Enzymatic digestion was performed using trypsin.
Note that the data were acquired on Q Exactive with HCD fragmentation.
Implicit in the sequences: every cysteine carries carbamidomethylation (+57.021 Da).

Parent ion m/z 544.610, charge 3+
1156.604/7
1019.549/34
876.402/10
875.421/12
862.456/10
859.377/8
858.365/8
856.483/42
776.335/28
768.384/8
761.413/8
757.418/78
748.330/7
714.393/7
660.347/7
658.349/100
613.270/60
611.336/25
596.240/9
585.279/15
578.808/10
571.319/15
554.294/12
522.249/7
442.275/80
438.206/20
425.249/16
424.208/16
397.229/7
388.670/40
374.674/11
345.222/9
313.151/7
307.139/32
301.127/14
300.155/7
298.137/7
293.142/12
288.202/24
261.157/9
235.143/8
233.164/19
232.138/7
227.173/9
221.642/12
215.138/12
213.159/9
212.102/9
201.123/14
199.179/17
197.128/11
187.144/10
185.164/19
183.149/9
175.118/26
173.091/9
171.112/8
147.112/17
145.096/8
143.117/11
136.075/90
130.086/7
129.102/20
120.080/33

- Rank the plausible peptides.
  {"PNTYHYVVSEPLGR": "high, 99%"}

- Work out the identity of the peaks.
  136.075: imm Y
143.117: LG-CO internal
171.112: LG internal
175.118: y1
212.102: b2
221.642: y4^2+
232.138: y2
298.137: b5-H2O^2+
301.127: YH internal
307.139: b5^2+
313.151: b3
345.222: y3
388.670: b6^2+
425.249: y4-NH3
438.206: b7^2+
442.275: y4
522.249: b9-H2O^2+
554.294: y5-NH3
571.319: y5
578.808: y10^2+
585.279: a5
596.240: b5-NH3
613.270: b5
658.349: y6
660.347: y11^2+
757.418: y7
776.335: b6
856.483: y8
858.365: b7-NH3
1019.549: y9
1156.604: y10